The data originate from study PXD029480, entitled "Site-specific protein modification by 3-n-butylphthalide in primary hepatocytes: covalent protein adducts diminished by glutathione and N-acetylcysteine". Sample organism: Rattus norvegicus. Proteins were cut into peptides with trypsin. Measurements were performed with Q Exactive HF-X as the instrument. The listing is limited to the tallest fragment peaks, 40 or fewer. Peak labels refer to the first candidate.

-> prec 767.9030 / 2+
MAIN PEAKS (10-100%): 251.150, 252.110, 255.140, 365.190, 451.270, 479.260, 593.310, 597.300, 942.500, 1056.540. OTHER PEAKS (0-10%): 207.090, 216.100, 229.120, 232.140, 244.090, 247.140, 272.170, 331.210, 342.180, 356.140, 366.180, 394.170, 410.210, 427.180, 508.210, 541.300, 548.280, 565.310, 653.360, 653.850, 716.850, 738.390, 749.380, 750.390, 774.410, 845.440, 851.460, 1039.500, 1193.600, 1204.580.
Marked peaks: [(232.140, "y2 +GR"), (331.210, "y3 +V"), (774.410, "y7"), (845.440, "y8 +A"), (942.500, "y9 +P"), (1056.540, "y10 +N"), (1193.600, "y11 +H"), (597.300, "y11++"), (653.850, "y12++ +I"), (229.120, "b2 +ID"), (479.260, "b4 +IH"), (593.310, "b5 +N"), (1204.580, "b11"), (541.300, "y5-H2O"), (1039.500, "y10-NH3"), (565.310, "a5"), (244.090, "int. NE"), (251.150, "int. IH"), (252.110, "int. HN"), (365.190, "int. IHN")]
Ranking:
  IDIHNPATNEVVGR, probability 99%
Mods: none | Calculated monoisotopic mass: 1533.7900 Da | Precursor error: +1.0 ppm | Share of listed intensity explained: 70% | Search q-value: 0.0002 | From protein: Methylmalonate-semialdehyde/malonate-semialdehyde dehydrogenase [acylating], mitochondrial (Aldh6a1, Q02253) | Position in protein: 57-70 | Organism: Rattus norvegicus | Precursor neutral mass: 1533.791 Da | Residues the ladder does not order: I1-D2, T8-V11, G13-R14